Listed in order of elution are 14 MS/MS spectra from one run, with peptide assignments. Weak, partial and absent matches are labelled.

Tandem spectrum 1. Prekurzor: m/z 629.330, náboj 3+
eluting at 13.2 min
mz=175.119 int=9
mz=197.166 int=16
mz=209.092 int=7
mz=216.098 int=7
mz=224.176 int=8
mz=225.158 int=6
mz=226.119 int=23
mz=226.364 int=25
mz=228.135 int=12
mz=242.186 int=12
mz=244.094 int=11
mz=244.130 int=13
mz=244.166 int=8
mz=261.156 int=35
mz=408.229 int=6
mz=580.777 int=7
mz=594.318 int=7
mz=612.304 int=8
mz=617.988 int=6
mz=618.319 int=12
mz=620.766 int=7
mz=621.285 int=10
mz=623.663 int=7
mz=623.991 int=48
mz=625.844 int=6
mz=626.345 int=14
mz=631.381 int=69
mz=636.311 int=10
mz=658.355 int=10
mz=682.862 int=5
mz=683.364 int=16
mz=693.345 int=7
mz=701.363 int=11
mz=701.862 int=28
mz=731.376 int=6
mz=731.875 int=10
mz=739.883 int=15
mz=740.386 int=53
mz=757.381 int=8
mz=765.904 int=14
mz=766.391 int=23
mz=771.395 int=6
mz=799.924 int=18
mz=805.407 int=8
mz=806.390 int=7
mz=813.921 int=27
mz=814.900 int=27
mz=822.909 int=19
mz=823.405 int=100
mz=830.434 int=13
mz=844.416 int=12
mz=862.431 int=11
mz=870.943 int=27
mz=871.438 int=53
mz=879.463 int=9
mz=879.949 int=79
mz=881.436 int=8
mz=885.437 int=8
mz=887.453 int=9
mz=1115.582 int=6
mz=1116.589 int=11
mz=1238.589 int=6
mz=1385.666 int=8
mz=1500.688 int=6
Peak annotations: no assignments
Assignment: none found

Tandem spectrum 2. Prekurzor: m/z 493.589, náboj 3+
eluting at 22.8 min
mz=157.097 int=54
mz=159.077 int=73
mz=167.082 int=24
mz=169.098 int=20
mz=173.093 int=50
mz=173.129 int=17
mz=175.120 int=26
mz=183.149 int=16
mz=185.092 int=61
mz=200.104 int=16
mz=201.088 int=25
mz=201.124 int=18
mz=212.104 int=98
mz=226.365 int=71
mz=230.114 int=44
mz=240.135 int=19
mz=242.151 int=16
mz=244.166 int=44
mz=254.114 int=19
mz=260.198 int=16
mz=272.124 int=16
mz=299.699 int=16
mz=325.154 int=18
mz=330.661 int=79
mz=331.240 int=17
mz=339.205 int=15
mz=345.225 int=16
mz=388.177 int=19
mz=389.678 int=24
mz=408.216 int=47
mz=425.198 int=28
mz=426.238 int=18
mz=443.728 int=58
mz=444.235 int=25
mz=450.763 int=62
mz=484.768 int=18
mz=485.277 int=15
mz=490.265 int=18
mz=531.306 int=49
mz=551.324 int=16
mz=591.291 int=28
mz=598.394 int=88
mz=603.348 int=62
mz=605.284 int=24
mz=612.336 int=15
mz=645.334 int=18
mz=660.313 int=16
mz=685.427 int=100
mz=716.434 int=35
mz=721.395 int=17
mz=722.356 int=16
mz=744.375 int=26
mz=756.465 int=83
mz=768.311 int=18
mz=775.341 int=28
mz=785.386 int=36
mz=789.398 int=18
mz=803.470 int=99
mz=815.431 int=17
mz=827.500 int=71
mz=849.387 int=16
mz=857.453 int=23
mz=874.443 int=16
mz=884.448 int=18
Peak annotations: y1 175.12, y3 345.23, y4 531.31, b5^2+ 325.15, b6^2+ 389.68, b7 849.39, b7^2+ 425.20
Assignment: HREPEEAVWVAR
How sure: 0.80

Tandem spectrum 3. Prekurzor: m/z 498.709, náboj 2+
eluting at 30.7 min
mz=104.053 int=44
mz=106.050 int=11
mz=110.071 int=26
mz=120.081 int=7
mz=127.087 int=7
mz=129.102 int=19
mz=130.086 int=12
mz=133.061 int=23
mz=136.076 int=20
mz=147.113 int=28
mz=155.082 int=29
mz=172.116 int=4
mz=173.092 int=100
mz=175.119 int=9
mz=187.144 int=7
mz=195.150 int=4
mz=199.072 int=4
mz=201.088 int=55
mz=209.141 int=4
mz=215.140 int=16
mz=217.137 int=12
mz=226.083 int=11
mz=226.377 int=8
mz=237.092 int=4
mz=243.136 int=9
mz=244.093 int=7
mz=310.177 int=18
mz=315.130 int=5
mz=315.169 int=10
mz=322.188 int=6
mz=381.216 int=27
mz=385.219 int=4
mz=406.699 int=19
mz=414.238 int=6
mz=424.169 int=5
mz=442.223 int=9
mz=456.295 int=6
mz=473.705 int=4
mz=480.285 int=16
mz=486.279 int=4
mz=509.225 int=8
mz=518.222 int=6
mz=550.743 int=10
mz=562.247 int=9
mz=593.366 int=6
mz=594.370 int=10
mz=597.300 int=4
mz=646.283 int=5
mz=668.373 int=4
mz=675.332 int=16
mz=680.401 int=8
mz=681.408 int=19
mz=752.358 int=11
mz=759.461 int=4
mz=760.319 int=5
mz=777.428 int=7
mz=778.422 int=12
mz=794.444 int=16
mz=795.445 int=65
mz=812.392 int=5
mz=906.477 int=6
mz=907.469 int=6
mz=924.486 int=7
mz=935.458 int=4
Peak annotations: y1 106.05, y2 237.09, b2 243.14, b5 518.22, b6 646.28, b7 760.32, a2 215.14, M immonium 104.05
Assignment: LESGMQNMS
How sure: 0.65

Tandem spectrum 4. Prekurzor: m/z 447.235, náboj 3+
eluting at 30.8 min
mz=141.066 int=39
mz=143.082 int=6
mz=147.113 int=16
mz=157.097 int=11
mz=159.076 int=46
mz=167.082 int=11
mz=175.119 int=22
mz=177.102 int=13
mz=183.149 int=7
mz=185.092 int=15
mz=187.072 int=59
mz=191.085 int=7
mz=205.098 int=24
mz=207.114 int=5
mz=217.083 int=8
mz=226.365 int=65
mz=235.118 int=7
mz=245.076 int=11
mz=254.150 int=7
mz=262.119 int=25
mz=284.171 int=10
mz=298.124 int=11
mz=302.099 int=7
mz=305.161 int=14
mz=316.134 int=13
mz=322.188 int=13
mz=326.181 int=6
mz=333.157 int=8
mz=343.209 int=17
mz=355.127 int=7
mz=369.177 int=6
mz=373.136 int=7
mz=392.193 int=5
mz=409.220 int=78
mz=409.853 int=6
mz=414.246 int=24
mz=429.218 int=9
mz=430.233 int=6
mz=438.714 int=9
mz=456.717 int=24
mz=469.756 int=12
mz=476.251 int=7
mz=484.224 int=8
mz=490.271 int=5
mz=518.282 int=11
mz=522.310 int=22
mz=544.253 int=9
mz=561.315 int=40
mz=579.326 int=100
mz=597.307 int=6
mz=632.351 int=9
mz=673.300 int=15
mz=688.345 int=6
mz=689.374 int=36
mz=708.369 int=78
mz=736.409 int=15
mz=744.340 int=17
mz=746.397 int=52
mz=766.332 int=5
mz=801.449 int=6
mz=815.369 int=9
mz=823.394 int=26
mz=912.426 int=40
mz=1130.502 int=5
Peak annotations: y1 175.12, y6 801.45, y7^2+ 469.76
Assignment: ERDHDLERLR selected as M+1
How sure: 0.30

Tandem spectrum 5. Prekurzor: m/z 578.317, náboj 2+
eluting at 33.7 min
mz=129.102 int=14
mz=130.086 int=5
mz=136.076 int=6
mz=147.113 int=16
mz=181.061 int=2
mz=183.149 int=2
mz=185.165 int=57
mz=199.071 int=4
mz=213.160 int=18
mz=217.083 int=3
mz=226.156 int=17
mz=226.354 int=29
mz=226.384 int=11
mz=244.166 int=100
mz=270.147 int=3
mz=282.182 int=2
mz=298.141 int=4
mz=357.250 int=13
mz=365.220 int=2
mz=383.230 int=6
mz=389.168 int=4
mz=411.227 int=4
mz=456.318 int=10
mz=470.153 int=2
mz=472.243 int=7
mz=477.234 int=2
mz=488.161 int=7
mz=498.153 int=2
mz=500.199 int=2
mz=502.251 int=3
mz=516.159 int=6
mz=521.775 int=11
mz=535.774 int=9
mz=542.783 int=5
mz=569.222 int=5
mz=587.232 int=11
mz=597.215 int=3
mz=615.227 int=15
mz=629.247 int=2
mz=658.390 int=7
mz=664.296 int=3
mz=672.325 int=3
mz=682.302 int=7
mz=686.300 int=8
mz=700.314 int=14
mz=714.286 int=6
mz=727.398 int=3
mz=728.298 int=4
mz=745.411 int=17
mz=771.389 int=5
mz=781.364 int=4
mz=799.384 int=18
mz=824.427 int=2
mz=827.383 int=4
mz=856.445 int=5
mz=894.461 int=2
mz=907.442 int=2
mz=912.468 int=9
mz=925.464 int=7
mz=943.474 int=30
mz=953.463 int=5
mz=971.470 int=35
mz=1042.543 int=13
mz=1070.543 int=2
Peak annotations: y1 147.11, y2 244.17, y3 357.25, y4 456.32, y7 745.41, y8 856.45, y9 943.47, y9^2+ 472.24, y10 1042.54, y10^2+ 521.78, b2 213.16, b4 411.23, b7 700.31, b8 799.38, b9 912.47, y1-H2O 129.10, y1-NH3 130.09, y2-H2O 226.16, y7-H2O 727.40, y9-H2O 925.46, b3-H2O 282.18, b7-H2O 682.30, b9-H2O 894.46, a2 185.17, a4 383.23, a7 672.33, a8 771.39, SE(-h2o)-H2O internal 181.06, SE(-h2o) internal 199.07, VSE(-h2o) internal 298.14, SSDV internal 389.17
Assignment: LVSE(-h2o)SSDVLPK
How sure: 0.65
Alternative assignments: LVS(-h2o)ESSDVLPK (confidence 0.25)

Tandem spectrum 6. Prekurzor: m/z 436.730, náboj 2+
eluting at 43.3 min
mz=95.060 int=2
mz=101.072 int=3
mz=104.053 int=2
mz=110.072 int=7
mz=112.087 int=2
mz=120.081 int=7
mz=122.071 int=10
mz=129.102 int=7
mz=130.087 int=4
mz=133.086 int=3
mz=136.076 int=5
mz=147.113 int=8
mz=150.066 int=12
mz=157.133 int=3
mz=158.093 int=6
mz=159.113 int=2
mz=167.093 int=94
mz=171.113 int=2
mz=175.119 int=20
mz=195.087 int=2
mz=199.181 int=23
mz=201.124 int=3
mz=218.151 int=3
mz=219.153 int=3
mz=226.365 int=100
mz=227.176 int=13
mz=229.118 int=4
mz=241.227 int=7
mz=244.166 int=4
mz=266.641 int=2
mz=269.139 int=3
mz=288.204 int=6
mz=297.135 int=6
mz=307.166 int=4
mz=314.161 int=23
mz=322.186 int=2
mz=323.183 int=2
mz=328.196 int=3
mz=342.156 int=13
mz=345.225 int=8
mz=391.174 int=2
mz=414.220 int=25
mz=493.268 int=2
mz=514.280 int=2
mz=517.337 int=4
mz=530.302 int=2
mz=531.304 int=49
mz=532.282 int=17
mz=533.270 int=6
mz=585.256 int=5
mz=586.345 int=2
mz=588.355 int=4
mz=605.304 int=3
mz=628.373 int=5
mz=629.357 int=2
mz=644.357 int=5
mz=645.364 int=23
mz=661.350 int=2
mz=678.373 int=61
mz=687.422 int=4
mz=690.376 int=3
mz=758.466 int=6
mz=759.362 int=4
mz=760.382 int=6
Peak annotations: y1 175.12, y2 288.20, y4 530.30, y5 644.36, y6 759.36, b2 229.12, b5 585.26, y1-NH3 158.09, y5-NH3^2+ 314.16, a2 201.12, Q immonium 101.07, R-NH3 immonium 112.09
Assignment: LDNQNLR
How sure: 0.65

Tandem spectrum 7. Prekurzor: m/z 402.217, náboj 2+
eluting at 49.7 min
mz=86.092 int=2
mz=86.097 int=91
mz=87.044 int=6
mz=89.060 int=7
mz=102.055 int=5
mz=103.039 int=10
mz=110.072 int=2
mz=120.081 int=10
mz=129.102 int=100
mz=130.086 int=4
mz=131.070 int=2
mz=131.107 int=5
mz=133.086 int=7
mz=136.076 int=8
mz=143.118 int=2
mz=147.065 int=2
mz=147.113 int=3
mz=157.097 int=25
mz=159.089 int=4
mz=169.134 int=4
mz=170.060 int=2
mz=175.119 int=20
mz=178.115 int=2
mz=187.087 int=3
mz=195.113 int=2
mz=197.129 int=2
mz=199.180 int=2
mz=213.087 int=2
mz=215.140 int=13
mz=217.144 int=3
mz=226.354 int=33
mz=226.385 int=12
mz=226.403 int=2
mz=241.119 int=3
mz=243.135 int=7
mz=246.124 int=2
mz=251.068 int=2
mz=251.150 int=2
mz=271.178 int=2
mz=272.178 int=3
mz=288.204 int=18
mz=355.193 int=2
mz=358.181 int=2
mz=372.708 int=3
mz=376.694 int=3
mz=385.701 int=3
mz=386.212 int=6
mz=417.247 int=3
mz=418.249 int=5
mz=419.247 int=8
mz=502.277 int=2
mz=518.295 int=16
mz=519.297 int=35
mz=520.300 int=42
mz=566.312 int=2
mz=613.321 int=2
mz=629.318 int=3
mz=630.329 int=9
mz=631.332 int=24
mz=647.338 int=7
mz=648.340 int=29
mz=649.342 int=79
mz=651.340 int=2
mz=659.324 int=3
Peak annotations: y1 175.12, y3 417.25, y4 518.30, y5 647.34, b2 157.10, b6 629.32, a2 129.10, L/I immonium 86.10, E immonium 102.06
Assignment: VGQ(deam)TIER
How sure: 0.30

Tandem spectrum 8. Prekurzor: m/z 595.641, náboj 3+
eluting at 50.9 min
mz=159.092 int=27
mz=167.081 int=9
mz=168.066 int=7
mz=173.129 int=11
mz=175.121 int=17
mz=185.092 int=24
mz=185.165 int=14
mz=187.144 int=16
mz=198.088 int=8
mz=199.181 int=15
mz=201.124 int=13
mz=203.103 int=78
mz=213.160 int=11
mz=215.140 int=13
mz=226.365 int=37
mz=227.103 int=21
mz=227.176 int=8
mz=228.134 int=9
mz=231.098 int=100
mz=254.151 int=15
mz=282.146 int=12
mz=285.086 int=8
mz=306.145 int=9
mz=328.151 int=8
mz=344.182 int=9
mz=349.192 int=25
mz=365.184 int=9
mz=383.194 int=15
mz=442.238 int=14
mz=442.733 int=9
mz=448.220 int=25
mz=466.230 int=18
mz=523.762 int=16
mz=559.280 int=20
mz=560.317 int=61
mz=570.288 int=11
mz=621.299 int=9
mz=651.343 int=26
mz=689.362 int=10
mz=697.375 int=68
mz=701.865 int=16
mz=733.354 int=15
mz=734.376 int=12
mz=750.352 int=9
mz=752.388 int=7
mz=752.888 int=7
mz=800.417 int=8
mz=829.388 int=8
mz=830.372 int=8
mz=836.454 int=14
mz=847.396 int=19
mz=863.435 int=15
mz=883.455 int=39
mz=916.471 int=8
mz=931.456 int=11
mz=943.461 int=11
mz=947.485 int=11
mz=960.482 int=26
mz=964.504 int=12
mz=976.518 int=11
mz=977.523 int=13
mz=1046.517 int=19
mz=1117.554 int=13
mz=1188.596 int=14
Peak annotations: y1 175.12, y5 560.32, y6 697.38, y6^2+ 349.19, y7 883.46, y8 1046.52, y8^2+ 523.76, y9 1117.55, y9^2+ 559.28, y10 1188.60, y11^2+ 651.34, y12^2+ 701.87, y13^2+ 752.39, b3 282.15, b4 383.19, b4-H2O 365.18, b5-H2O 466.23, a3 254.15, AAY internal 306.15, W immonium 159.09, y13^2+ iso1 752.89
Assignment: E(-h2o)AVTTIAAYWHGTQVR
How sure: 0.80
Alternative assignments: EAVT(-h2o)TIAAYWHGTQVR (confidence 0.10)

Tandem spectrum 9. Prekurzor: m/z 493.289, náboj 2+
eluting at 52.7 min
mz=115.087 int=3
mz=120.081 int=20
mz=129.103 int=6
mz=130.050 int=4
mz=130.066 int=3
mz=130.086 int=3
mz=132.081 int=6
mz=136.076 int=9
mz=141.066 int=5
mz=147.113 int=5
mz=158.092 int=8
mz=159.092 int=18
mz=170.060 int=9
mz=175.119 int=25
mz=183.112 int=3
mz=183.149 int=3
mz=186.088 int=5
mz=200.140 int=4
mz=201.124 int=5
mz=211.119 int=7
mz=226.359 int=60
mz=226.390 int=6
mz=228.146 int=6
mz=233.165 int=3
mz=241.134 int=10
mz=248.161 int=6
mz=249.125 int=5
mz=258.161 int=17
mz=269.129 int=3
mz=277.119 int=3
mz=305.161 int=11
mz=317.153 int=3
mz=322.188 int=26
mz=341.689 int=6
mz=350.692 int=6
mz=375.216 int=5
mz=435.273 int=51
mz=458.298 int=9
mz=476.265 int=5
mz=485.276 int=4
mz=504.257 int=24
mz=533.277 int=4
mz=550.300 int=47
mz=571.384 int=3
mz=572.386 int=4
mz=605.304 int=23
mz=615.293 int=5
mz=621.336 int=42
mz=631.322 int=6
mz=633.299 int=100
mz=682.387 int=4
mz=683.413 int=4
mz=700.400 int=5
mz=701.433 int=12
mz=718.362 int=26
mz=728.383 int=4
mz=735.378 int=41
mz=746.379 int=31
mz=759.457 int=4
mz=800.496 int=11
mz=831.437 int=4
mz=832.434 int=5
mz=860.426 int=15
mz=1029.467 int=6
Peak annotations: y1 175.12, y2 322.19, y3 435.27, y5 700.40, y5^2+ 350.69, b5 550.30, y1-NH3 158.09, y2-NH3 305.16, b5-NH3 533.28, F immonium 120.08
Assignment: KGVQHIFR selected as M+1
How sure: 0.55
Alternative assignments: WVELPITK (confidence 0.20)

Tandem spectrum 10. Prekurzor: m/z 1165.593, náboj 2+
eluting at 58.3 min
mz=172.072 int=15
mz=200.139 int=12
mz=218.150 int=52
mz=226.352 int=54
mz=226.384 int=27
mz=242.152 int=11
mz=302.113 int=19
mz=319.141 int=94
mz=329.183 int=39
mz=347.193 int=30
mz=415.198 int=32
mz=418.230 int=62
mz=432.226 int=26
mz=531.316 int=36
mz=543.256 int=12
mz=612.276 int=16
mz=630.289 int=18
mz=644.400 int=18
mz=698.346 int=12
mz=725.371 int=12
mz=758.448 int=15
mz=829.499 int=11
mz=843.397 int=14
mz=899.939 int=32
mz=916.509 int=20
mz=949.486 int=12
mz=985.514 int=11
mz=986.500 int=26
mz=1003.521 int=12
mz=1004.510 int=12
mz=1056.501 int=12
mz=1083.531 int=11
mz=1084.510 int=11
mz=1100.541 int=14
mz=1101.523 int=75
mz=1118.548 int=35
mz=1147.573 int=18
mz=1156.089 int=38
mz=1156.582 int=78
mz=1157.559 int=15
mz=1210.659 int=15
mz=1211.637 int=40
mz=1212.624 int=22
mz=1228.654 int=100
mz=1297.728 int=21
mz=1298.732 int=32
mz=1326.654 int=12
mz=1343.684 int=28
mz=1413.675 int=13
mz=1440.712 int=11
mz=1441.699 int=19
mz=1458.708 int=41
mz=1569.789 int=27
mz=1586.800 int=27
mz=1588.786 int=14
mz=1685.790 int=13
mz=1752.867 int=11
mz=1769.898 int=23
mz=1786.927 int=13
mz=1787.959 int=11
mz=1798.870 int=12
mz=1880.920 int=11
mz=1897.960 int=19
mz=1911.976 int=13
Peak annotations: y2 218.15, y3 347.19, y12 1212.62, b2 172.07, b3 319.14, b4 432.23, b9 1003.52, b10 1118.55, y2-H2O 200.14, y3-H2O 329.18, y17-H2O 1752.87, b3-NH3 302.11, b4-NH3 415.20, b5-NH3 543.26, b6-NH3 630.29, b9-H2O 985.51, b9-NH3 986.50, b10-H2O 1100.54, b10-NH3 1101.52, b13-NH3 1413.68, b21-H2O^2+ 1083.53, prec-H2O^2+ 1156.58, IQ internal 242.15
Assignment: NGFIQSLKDDPSQST(-h2o)NVLGEAK
How sure: 0.10
Alternative assignments: NGFIQSLKDDPSQS(-h2o)TNVLGEAK (confidence 0.10); NGFIQSLKDDPS(-h2o)QSTNVLGEAK (confidence 0.05)

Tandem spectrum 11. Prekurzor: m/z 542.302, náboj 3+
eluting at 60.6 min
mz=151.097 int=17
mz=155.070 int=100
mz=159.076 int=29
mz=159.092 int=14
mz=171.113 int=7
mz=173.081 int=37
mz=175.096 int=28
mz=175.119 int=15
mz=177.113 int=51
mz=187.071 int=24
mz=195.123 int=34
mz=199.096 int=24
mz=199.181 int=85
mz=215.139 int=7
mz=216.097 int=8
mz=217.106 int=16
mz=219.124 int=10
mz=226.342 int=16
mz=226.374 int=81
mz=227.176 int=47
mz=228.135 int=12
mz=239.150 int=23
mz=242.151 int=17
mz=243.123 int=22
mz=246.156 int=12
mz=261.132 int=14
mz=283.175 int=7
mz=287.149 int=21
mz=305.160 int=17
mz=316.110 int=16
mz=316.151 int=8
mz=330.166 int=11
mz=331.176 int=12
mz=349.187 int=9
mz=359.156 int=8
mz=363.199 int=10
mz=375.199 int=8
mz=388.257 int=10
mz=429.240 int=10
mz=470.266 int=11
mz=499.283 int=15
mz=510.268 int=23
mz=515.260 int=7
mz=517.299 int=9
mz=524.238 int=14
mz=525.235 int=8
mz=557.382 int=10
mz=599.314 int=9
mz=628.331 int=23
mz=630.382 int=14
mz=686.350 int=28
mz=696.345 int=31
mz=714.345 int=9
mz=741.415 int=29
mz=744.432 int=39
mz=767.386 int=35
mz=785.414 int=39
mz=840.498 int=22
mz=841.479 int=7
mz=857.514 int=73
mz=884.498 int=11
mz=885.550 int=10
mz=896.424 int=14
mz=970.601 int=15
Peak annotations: y1 175.12, y2 246.16, y3 375.20, y5 599.31, y6 686.35, y7 785.41, b4 499.28, b5 628.33, b6 741.42, y4-H2O 470.27, b2-H2O 239.15
Assignment: KQELELVVSE(-h2o)LEAR
How sure: 0.40
Alternative assignments: KQELELVVS(-h2o)ELEAR (confidence 0.35); KQELELVVSELE(-h2o)AR (confidence 0.10)

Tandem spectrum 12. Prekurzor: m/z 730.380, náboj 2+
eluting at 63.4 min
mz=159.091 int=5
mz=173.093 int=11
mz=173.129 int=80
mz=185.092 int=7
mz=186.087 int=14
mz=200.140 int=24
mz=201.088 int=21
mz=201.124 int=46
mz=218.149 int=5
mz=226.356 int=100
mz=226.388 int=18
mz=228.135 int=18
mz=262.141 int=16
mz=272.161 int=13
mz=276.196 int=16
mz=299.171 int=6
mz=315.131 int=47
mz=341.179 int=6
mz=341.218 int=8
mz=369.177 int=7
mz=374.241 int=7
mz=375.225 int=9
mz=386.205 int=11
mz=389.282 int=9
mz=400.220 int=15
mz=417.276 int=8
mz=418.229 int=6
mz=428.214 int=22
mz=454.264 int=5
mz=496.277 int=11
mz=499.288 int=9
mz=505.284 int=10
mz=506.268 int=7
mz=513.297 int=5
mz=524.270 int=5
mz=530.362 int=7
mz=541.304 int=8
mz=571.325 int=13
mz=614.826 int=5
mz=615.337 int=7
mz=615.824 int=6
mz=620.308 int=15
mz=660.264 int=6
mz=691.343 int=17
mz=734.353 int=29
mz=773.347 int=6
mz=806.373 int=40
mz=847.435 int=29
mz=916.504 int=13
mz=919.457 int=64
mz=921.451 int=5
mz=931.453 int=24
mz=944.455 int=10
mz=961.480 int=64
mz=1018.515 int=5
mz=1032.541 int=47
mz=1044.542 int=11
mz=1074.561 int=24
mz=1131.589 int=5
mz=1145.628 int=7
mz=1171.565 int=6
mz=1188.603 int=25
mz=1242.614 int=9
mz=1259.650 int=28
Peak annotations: no assignments
Assignment: no peptide assigned

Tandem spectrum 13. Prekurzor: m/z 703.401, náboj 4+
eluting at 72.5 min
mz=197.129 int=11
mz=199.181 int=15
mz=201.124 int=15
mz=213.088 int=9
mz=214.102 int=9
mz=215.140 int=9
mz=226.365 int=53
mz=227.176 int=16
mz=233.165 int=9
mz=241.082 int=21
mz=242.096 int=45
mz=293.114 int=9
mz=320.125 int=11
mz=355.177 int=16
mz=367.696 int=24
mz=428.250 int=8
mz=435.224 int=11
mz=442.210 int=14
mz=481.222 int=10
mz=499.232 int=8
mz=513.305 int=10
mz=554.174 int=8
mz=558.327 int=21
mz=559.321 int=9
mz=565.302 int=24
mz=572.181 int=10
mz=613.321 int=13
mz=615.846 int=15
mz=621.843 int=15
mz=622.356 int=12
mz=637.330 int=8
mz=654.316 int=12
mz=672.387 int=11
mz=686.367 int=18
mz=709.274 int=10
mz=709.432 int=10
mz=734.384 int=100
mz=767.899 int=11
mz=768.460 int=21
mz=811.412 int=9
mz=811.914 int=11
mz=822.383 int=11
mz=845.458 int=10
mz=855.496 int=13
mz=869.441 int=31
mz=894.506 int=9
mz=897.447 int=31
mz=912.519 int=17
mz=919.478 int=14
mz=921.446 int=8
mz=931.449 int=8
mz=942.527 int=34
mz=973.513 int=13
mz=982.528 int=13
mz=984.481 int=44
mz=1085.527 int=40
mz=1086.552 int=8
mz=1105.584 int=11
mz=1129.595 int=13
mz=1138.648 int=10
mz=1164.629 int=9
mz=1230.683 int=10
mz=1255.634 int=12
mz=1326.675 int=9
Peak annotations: y6 558.33, y8 768.46, y9 855.50, y9^2+ 428.25, y10 942.53, y12 1138.65, y24^4+ 621.84, b2 227.18, b11 1230.68, b11^2+ 615.85, b12^2+ 672.39, a2 199.18
Assignment: ILVQLSPHDNLILSQPVSSPLPLSGGK selected as M+1
How sure: 0.85
Formula: C127H213N33O38 | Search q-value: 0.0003

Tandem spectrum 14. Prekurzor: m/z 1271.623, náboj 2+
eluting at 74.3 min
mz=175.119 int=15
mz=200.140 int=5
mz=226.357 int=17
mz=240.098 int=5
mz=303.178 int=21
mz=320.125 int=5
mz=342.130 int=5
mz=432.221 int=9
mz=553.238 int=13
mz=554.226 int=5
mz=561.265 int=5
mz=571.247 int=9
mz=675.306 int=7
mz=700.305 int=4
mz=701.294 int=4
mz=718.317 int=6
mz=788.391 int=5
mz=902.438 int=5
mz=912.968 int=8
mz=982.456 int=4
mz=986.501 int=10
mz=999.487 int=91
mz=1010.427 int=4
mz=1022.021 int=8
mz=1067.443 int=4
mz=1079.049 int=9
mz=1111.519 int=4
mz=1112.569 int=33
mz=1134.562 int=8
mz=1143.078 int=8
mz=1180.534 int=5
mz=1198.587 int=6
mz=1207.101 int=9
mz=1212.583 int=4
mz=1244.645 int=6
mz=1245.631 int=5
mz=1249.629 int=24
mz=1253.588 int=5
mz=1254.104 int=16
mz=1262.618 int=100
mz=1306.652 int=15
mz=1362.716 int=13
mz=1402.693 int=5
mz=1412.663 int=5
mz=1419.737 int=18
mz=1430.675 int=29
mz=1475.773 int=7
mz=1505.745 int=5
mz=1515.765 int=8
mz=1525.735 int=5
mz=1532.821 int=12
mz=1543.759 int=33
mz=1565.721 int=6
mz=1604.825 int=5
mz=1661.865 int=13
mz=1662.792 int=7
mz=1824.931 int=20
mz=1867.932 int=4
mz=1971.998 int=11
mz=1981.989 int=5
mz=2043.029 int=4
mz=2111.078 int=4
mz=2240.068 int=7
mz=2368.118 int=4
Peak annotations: y1 175.12, y2 303.18, y3 432.22, y4 561.27, y5 675.31, y6 788.39, y7 902.44, y8 999.49, y9 1112.57, y10 1306.65, y11 1419.74, y12 1532.82, y13 1661.87, y14 1824.93, y14^2+ 912.97, y15 1972.00, y15^2+ 986.50, y16 2043.03, y16^2+ 1022.02, y17^2+ 1079.05, y18^2+ 1143.08, y19^2+ 1207.10, b5 571.25, b6 718.32, b8 1010.43, b11 1430.68, b12 1543.76, b15 1867.93, b16 1981.99, b18 2240.07, b19 2368.12, y8-NH3 982.46, y18-NH3^2+ 1134.56, y19-NH3^2+ 1198.59, b2-H2O 240.10, b5-H2O 553.24, b5-NH3 554.23, b6-H2O 700.31, b6-NH3 701.29, b11-H2O 1412.66, b12-H2O 1525.74, a12 1515.77, prec-H2O^2+ 1262.62
Assignment: EQQNAFYEILH(cam)LPNLNEEQR
How sure: 0.65

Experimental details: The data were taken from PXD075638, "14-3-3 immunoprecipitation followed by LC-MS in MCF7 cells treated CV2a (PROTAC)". The biological material was derived from Homo sapiens. Experimental condition: strain: MCF7; material: cells; extract: pan-14-3-3 immunoprecipitation. The digestion used trypsin. Spectra were recorded on Orbitrap Exploris 480 using HCD fragmentation.